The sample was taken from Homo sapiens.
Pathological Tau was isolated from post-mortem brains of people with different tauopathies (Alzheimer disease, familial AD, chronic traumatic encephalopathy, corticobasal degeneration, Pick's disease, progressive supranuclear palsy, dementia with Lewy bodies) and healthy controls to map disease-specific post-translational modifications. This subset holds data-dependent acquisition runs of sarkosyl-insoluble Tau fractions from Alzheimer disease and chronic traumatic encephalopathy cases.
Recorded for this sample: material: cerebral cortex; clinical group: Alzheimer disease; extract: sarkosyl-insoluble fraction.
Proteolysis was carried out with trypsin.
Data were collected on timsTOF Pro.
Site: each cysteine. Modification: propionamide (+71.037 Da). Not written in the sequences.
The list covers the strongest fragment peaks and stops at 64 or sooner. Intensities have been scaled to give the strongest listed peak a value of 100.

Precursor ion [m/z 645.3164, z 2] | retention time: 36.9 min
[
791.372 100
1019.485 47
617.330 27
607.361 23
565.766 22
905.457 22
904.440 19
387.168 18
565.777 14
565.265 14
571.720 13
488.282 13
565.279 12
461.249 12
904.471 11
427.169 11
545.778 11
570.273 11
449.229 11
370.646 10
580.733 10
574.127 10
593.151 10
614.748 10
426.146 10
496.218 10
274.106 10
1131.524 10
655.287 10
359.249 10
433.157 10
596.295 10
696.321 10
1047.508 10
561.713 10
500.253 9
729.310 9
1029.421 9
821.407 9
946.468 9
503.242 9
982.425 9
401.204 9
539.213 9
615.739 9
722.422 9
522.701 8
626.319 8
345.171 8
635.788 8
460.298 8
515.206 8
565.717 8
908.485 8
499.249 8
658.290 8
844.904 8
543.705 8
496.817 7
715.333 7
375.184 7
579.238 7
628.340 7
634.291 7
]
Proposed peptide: AAQDLCEEALR, very high
Molecular formula: C52H88N16O20S
Calculated monoisotopic mass: 1288.6082 Da
Precursor error: +7.8 ppm
Share of listed intensity explained: 32%
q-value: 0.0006
Protein match: Pre-mRNA-processing factor 6 (PRPF6, O94906)
Precursor neutral mass: 1288.618 Da
Assignments:
- y4, 488.282
- b5, 499.249
- y9-H2O^2, 565.265
- y9-NH3^2, 565.766
- y5, 617.330
- b6-H2O, 655.287
- y6, 791.372
- y7, 904.440
- y8, 1019.485